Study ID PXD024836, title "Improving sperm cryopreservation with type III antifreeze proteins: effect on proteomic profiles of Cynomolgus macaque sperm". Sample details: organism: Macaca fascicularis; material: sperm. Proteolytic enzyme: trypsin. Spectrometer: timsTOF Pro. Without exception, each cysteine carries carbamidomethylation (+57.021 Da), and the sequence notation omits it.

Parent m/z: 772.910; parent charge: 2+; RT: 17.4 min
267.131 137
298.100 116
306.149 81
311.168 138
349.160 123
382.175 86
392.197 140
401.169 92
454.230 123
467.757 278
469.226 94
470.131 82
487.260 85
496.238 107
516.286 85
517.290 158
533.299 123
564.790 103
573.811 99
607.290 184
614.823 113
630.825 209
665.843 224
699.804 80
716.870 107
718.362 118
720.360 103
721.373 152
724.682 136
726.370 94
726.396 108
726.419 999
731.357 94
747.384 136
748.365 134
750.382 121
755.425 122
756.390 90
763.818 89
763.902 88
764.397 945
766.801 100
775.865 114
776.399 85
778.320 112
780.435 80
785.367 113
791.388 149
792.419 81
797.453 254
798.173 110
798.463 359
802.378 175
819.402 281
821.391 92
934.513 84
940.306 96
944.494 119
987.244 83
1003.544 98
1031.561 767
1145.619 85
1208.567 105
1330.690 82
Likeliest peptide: LTANNPHAPQNIVR (prob. 90%)
Chemical formula: C66H109N23O20
Theoretical neutral mass: 1543.8219 Da
Share of listed intensity explained: 46%
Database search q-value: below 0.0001
Precursor neutral mass: 1543.805 Da
Residues the ladder does not order: L1-T2, A3-N4, P9-R14
Fragment annotation: 349.160 (internal-NPH) | 467.757 (y8++) | 516.286 (y9++) | 564.790 (y10-NH3++) | 665.843 (y12++) | 726.419 (y6+) | 748.365 (b7+) | 763.902 (p-H2O++) | 764.397 (p-NH3++) | 780.435 (y7-NH3+) | 797.453 (y7+) | 802.378 (b8-NH3+) | 819.402 (b8+) | 934.513 (y8+) | 1031.561 (y9+) | 1145.619 (y10+) | 1330.690 (y12+)